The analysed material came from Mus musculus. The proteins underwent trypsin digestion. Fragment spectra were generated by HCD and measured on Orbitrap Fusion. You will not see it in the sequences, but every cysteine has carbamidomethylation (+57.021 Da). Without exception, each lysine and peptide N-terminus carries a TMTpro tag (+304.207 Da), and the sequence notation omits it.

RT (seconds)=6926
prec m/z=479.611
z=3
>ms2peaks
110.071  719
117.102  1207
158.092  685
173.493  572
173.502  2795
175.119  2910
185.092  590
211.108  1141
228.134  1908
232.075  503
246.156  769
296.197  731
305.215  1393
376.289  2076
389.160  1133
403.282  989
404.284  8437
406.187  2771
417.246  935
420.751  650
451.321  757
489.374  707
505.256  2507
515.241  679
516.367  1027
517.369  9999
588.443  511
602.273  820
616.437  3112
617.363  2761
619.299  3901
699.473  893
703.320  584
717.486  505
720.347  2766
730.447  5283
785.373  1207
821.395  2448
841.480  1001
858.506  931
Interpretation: VLVTTNVCAR
Confidence in the match: 99%
Modified residues: only the fixed ones
Elemental formula: C55[13C]7H110N16[15N]2O18S
Bonds covered: 9 of 9
Order not shown by the fragments: none
Annotated peaks: 158.092 y1-NH3, 175.119 y1, 232.075 int(CA), 246.156 y2, 305.215 intact tag, 376.289 a1, 389.160 y3-NH3, 404.284 b1, 406.187 y3, 489.374 a2, 505.256 y4, 517.369 b2, 588.443 a3, 602.273 y5-NH3, 616.437 b3, 619.299 y5, 699.473 b4-H2O, 703.320 y6-NH3, 717.486 b4, 720.347 y6, 821.395 y7